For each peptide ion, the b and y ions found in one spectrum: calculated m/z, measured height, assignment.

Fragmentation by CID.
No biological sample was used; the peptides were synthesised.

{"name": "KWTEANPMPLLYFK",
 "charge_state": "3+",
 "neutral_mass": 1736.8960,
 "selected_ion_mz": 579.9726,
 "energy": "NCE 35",
 "masses": [229.126, 273.140, 285.668, 294.181, 308.658, 315.182, 342.210, 365.680, 390.736, 414.206, 416.229, 457.245, 479.726, 504.783, 528.253, 545.272, 597.323, 616.309, 641.337, 661.844, 683.413, 712.368, 722.868, 730.352, 780.465, 796.403, 805.408, 827.405, 911.506, 958.445, 1008.559, 1055.498, 1122.602, 1193.639],
 "heights": [8, 3, 1, 13, 5, 5, 1, 51, 247, 519, 11, 48, 357, 195, 17, 22, 2, 20, 14, 3, 10, 12, 9, 218, 999, 17, 10, 46, 9, 57, 32, 1, 1, 1],
 "annotation": ["y_3 2+", "b_4 2+", "y_4 2+", "y_2", "b_5 2+", "b_2", "y_5 2+", "b_6 2+", "y_6 2+", "b_7 2+", "b_3", "y_3", "b_8 2+", "y_8 2+", "b_9 2+", "b_4", "y_10 2+", "b_5", "b_11 2+", "y_11 2+", "y_5", "y_12 2+", "b_12 2+", "b_6", "y_6", "b_13 2+", "y_13 2+", "b_7", "y_7", "b_8", "y_8", "b_9", "y_9", "y_10"]}

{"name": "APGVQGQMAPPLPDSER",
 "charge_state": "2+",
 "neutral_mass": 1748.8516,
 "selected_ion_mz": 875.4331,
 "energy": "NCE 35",
 "masses": [304.162, 325.187, 391.194, 453.246, 491.254, 506.221, 510.267, 603.273, 638.326, 649.314, 713.343, 716.357, 762.877, 769.366, 813.410, 840.403, 910.463, 937.456, 981.500, 1034.509, 1112.541, 1147.593, 1240.599, 1244.646, 1297.620, 1359.673, 1425.679, 1446.705, 1524.748, 1575.747, 1581.769, 1678.822],
 "heights": [11, 10, 53, 30, 1, 6, 8, 233, 30, 4, 9, 10, 6, 79, 53, 511, 999, 15, 159, 5, 101, 149, 20, 10, 110, 31, 38, 11, 2, 24, 12, 1],
 "annotation": ["y_2", "b_4", "y_3", "b_5", "y_9 2+", "y_4", "b_6", "y_5", "b_7", "y_12 2+", "y_13 2+", "y_6", "y_14 2+", "b_8", "y_7", "b_9", "y_8", "b_10", "y_9", "b_11", "y_10", "b_12", "y_11", "b_13", "y_12", "b_14", "y_13", "b_15", "y_14", "b_16", "y_15", "y_16"]}

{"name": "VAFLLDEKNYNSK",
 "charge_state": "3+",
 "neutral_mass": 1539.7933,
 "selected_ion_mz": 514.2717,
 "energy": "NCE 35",
 "masses": [171.113, 234.145, 256.129, 313.151, 318.181, 348.188, 377.198, 431.265, 441.719, 458.761, 499.233, 544.349, 555.775, 597.314, 612.317, 625.294, 659.376, 685.851, 697.851, 721.370, 753.389, 788.419, 882.432, 916.514, 997.458, 1110.543],
 "heights": [78, 3, 1, 2, 25, 3, 3, 17, 103, 1, 39, 11, 119, 1, 92, 13, 25, 999, 1, 178, 3, 2, 4, 1, 1, 1],
 "annotation": ["b_2", "y_2", "y_4 2+", "y_5 2+", "b_3", "y_3", "y_6 2+", "b_4", "y_7 2+", "b_8 2+", "y_8 2+", "b_5", "y_9 2+", "b_10 2+", "y_10 2+", "y_5", "b_6", "y_11 2+", "b_12 2+", "y_12 2+", "y_6", "b_7", "y_7", "b_8", "y_8", "y_9"]}

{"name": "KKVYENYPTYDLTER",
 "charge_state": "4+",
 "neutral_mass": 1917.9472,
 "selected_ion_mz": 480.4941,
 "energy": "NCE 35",
 "masses": [173.781, 175.119, 178.636, 203.108, 216.795, 254.810, 257.197, 259.650, 304.162, 309.164, 317.164, 324.689, 341.515, 356.266, 375.198, 381.711, 398.695, 405.209, 429.552, 449.219, 463.243, 497.746, 505.589, 511.769, 518.293, 519.329, 539.272, 562.293, 579.277, 582.286, 633.320, 636.299, 643.824, 648.372, 701.338, 757.880, 762.414, 782.352, 796.384, 808.404, 897.431, 925.478, 1123.578, 1157.547],
 "heights": [1, 47, 3, 53, 2, 2, 3, 180, 299, 12, 143, 13, 9, 9, 161, 17, 233, 999, 33, 80, 387, 42, 821, 81, 342, 116, 290, 674, 19, 24, 324, 18, 566, 23, 936, 193, 7, 6, 63, 6, 4, 17, 1, 1],
 "annotation": ["b_4 3+", "y_1", "b_3 2+", "y_3 2+", "b_5 3+", "b_6 3+", "b_2", "y_4 2+", "y_2", "b_7 3+", "y_5 2+", "b_5 2+", "b_8 3+", "b_3", "b_9 3+", "b_6 2+", "y_6 2+", "y_3", "b_10 3+", "y_7 2+", "b_7 2+", "y_8 2+", "b_12 3+", "b_8 2+", "y_4", "b_4", "b_13 3+", "b_9 2+", "y_9 2+", "b_14 3+", "y_5", "y_10 2+", "b_10 2+", "b_5", "b_11 2+", "b_12 2+", "b_6", "y_12 2+", "y_6", "b_13 2+", "y_7", "b_7", "b_9", "y_9"]}

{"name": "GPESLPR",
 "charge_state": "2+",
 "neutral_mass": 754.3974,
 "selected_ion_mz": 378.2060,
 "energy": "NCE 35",
 "masses": [155.081, 175.119, 272.172, 284.124, 301.169, 349.695, 371.156, 385.256, 472.288, 484.240, 581.293, 601.330, 698.383],
 "heights": [367, 49, 599, 370, 19, 253, 79, 259, 999, 128, 8, 523, 1],
 "annotation": ["b_2", "y_1", "y_2", "b_3", "y_5 2+", "y_6 2+", "b_4", "y_3", "y_4", "b_5", "b_6", "y_5", "y_6"]}

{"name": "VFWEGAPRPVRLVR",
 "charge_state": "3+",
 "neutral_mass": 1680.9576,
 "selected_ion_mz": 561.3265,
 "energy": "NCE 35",
 "masses": [175.119, 194.139, 247.144, 272.190, 274.187, 370.250, 387.271, 433.223, 448.301, 472.243, 496.827, 532.346, 543.373, 570.303, 619.287, 625.378, 648.354, 690.325, 704.896, 718.418, 739.494, 754.430, 787.377, 791.952, 895.595, 943.478, 992.648, 1040.531, 1120.706, 1139.600, 1295.701, 1408.785],
 "heights": [16, 1, 41, 3, 4, 25, 18, 56, 20, 7, 64, 49, 97, 6, 4, 143, 13, 12, 12, 999, 20, 37, 2, 270, 3, 6, 4, 1, 1, 1, 1, 1],
 "annotation": ["y_1", "y_3 2+", "b_2", "y_4 2+", "y_2", "y_6 2+", "y_3", "b_3", "y_7 2+", "b_8 2+", "y_8 2+", "y_9 2+", "y_4", "b_10 2+", "b_5", "y_11 2+", "b_11 2+", "b_6", "b_12 2+", "y_12 2+", "y_6", "b_13 2+", "b_7", "y_13 2+", "y_7", "b_8", "y_8", "b_9", "y_10", "b_10", "b_11", "b_12"]}

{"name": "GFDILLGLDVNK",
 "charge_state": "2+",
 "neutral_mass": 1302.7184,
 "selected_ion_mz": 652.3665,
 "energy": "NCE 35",
 "masses": [205.097, 261.156, 320.124, 323.182, 360.224, 379.724, 433.208, 436.266, 475.251, 546.292, 550.322, 588.335, 623.856, 645.357, 659.376, 716.398, 758.441, 829.482, 871.525, 944.509, 984.609, 1043.577, 1099.636, 1157.620],
 "heights": [6, 77, 28, 1, 23, 5, 139, 7, 76, 285, 45, 145, 77, 999, 128, 68, 282, 64, 121, 20, 16, 83, 12, 51],
 "annotation": ["b_2", "y_2", "b_3", "y_6 2+", "y_3", "y_7 2+", "b_4", "y_8 2+", "y_4", "b_5", "y_10 2+", "y_5", "y_11 2+", "y_6", "b_6", "b_7", "y_7", "b_8", "y_8", "b_9", "y_9", "b_10", "y_10", "b_11"]}

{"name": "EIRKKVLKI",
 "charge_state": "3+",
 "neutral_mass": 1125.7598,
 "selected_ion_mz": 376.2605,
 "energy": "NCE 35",
 "masses": [132.102, 187.144, 200.121, 243.134, 260.197, 264.169, 300.726, 328.216, 364.773, 399.235, 434.292, 442.824, 472.349, 527.330, 600.444, 655.425, 754.493, 867.577],
 "heights": [94, 3, 2, 17, 51, 8, 237, 113, 999, 7, 108, 168, 175, 132, 35, 8, 2, 8],
 "annotation": ["y_1", "y_3 2+", "b_3 2+", "b_2", "y_2", "b_4 2+", "y_5 2+", "b_5 2+", "y_6 2+", "b_3", "b_7 2+", "y_7 2+", "y_4", "b_4", "y_5", "b_5", "b_6", "b_7"]}

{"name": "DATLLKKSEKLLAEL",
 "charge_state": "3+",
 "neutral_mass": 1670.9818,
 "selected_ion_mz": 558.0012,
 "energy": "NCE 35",
 "masses": [187.071, 261.145, 288.119, 332.182, 343.726, 401.203, 408.247, 429.258, 445.266, 451.763, 493.779, 514.287, 557.827, 579.858, 614.369, 636.400, 642.382, 670.911, 686.445, 692.942, 706.430, 743.466, 770.951, 815.487, 857.509, 902.519, 986.552, 1030.614, 1114.647, 1340.815],
 "heights": [32, 8, 27, 5, 6, 20, 3, 17, 18, 21, 23, 191, 2, 18, 31, 74, 10, 81, 15, 128, 130, 272, 999, 9, 1, 14, 8, 6, 2, 1],
 "annotation": ["b_2", "y_2", "b_3", "y_3", "y_6 2+", "b_4", "y_7 2+", "b_8 2+", "y_4", "y_8 2+", "b_9 2+", "b_5", "b_10 2+", "y_10 2+", "b_11 2+", "y_11 2+", "b_6", "b_12 2+", "y_6", "y_12 2+", "b_13 2+", "y_13 2+", "b_14 2+", "y_7", "b_8", "y_8", "b_9", "y_9", "b_10", "b_12"]}